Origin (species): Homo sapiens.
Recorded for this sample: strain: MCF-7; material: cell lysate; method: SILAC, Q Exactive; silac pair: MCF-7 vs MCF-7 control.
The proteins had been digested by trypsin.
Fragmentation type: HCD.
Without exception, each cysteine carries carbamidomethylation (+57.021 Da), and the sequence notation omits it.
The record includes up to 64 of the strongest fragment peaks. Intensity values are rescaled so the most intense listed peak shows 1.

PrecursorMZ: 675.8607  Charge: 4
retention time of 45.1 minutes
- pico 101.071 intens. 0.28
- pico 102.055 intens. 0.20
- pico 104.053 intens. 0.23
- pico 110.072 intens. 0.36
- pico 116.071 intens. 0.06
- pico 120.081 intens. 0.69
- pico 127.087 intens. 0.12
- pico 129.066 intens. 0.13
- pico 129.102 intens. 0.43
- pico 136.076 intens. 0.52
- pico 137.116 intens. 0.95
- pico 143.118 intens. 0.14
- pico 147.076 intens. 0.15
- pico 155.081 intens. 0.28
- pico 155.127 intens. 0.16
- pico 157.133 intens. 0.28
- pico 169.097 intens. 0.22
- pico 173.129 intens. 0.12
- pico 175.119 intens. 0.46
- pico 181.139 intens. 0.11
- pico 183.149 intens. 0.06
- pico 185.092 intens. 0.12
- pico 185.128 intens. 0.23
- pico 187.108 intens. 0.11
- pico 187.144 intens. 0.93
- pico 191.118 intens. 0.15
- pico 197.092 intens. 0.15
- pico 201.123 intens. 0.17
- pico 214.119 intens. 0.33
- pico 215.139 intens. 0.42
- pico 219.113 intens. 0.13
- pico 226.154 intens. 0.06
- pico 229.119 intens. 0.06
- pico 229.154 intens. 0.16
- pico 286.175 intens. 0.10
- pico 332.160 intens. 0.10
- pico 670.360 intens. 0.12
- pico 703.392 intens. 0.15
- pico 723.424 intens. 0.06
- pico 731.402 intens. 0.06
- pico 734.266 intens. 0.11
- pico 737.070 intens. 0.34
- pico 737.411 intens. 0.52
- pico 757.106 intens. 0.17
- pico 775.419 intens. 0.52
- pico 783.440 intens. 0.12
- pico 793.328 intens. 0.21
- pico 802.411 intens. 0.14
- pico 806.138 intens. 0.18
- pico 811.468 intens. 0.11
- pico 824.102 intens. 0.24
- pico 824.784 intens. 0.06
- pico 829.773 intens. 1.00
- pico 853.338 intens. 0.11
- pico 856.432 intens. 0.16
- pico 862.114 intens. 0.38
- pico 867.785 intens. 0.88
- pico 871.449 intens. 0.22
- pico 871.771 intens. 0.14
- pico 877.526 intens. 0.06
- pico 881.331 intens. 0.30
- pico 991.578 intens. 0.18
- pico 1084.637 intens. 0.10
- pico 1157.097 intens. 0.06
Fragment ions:
175.119  y1
703.392  y17(3+)
737.070  y18(3+)
829.773  y20(3+)
867.785  y21(3+)
214.119  b2
197.092  b2-NH3
102.055  immonium E
120.081  immonium F
136.076  immonium Y
737.411  y18(3+) isotope
Candidate: VNYDTTESKLRREFEVYGPIKR [fairly high, 90%]
PTMs: none; Chemical formula: C120H190N34O37; Bonds covered: 5 of 21; Protein match: U1 small nuclear ribonucleoprotein 70 kDa (SNRNP70, P08621); Taxon: Homo sapiens; Measured neutral mass: 2699.414 Da; Order not fixed by the main ion series: Y3-D4, T6-K21